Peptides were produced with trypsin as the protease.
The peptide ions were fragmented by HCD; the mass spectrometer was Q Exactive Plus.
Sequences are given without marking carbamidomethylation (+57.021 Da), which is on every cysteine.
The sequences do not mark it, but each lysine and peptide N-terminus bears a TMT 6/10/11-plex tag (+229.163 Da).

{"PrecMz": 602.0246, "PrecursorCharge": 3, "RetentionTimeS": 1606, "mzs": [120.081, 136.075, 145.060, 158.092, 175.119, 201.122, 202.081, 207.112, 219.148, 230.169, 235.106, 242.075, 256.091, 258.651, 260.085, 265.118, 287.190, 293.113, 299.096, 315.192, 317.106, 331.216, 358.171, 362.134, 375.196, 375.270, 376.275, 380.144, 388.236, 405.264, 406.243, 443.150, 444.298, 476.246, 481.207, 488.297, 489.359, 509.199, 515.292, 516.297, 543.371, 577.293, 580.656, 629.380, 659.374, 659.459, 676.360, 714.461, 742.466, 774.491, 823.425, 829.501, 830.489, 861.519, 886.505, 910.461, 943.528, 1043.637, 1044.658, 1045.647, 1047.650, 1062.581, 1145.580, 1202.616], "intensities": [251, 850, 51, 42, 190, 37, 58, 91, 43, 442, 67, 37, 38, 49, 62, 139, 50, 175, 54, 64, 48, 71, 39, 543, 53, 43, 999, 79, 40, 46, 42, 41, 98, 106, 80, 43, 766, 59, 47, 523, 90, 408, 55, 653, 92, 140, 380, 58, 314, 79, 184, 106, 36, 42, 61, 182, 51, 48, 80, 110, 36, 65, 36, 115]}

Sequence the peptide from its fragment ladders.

For the precursor at m/z 602.0246 in charge state 3+, the neutral mass is 1803.052 Da.

y ladder (C-terminus first), start = water + proton (19.018):
y1 376.275: +357.257 = K(+229.16)
y2 489.359: +113.084 = L/I
y4 659.459: +170.100 = a gap, perhaps A + V, or G + L/I
y5 774.491: +115.032 = D
y6 861.519: +87.028 = S
y ion 1062.581: +201.062 = a gap, perhaps N + S
From the final y ion to the full peptide (MH+): 741.48 = unidentified residues

For the b series, read from the N-terminus and start from a proton (1.007):
b1 287.190: +286.183 = G with the terminal +229.16
b2 388.236: +101.046 = T
b3 516.297: +128.061 = Q
b4 629.380: +113.083 = L/I
b5 742.466: +113.086 = L/I
b6 829.501: +87.035 = S
b7 886.505: +57.004 = G
b8 943.528: +57.023 = G
b10 1145.580: +202.052 = a gap, perhaps D + S
b11 1202.616: +57.036 = G
Interval from the last b ion to the full peptide (MH+ less H2O): 583.43 = unidentified residues

Given the precursor mass, the b ion at 1202.616 and the y ion at 489.359 break bonds that are 113.09 apart: L/I

Record: peptide GTQLLSGGSDGLLK, matched; mass 1803.051 Da, calculated. These steps cannot tell L from I.

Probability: 99%
Ions assigned:
| m/z | ion |
|---|---|
| 145.060 | int(SG) |
| 201.122 | int(LS) |
| 202.081 | int(SGG) |
| 230.169 | tag ion |
| 242.075 | int(GSD-H2O) |
| 260.085 | int(GSD) |
| 287.190 | b1 |
| 317.106 | int(GGSD) |
| 376.275 | y1 |
| 388.236 | b2 |
| 488.297 | a3 |
| 489.359 | y2 |
| 516.297 | b3 |
| 629.380 | b4 |
| 659.459 | y4 |
| 742.466 | b5 |
| 774.491 | y5 |
| 829.501 | b6 |
| 861.519 | y6 |
| 886.505 | b7 |
| 943.528 | b8 |
| 1062.581 | y9 |
| 1145.580 | b10 |
| 1202.616 | b11 |